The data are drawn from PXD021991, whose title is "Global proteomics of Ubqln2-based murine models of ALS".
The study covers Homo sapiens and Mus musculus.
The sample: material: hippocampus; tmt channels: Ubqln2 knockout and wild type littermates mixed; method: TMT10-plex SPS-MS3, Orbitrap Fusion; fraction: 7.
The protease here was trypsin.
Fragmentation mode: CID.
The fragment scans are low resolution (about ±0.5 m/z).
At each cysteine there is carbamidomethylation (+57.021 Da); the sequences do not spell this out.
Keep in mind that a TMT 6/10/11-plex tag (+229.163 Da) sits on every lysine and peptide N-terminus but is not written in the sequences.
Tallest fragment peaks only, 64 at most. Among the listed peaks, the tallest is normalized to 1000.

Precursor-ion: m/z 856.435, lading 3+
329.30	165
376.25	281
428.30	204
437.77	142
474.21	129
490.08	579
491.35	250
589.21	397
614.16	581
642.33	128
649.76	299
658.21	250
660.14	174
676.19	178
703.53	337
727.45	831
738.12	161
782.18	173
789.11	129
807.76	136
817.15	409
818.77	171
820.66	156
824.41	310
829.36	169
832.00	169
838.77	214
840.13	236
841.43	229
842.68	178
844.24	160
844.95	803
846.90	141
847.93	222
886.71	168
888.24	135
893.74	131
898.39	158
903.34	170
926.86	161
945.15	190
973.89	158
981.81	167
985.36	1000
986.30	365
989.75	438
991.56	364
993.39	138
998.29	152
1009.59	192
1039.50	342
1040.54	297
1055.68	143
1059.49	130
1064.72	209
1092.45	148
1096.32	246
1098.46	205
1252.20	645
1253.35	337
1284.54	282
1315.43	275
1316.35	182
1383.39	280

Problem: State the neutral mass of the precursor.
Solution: 2566.283 Da, which is the difference m/z − 1.00728 multiplied by 3.

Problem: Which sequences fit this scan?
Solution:
1. IMPAEFSSCPLNSDEAVNK, very strong

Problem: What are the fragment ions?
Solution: 376.25 y1, 490.08 y2, 589.21 y3, 660.14 y4, 991.56 y7, 1315.43 y10, 658.21 y10^2, 738.12 y11^2, 782.18 y12^2, 474.21 b2, 1092.45 b8, 1252.20 b9, 989.75 b16^2, 1039.50 b17^2, 1096.32 b18^2, 642.33 b4 or y4-18, 789.11 y5 or b12^2, 1253.35 b9 isotope, 1316.35 y10 isotope